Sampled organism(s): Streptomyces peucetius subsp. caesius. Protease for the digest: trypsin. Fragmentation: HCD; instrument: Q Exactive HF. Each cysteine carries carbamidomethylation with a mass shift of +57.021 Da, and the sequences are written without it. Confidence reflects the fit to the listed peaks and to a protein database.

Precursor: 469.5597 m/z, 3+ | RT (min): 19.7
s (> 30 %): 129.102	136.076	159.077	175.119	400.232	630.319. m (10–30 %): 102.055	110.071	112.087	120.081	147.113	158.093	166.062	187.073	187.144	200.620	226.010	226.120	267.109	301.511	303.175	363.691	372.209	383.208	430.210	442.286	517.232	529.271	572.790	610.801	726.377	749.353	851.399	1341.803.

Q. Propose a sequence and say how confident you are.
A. {"DASRSPYTEPQR": "99%"}

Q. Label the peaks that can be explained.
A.
102.06 imm E
112.09 imm R-17
136.08 imm Y
158.09 y1-17
159.08 a2
175.12 y1
187.07 b2
200.62 y3^2
226.12 internal PQ
303.18 y2
383.21 y3-17
400.23 y3
430.21 b4
517.23 b5
529.27 y4
610.80 y10^2
630.32 y5

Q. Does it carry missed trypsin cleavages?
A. Missed sites: 1, after R4.

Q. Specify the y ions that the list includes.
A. y1, y2, y3, y4, y5 and y10.

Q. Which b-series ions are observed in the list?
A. b2, b4 and b5.

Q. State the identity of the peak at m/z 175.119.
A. The identity of the m/z 175.119 peak is y1: the last residue (R), charge 1+.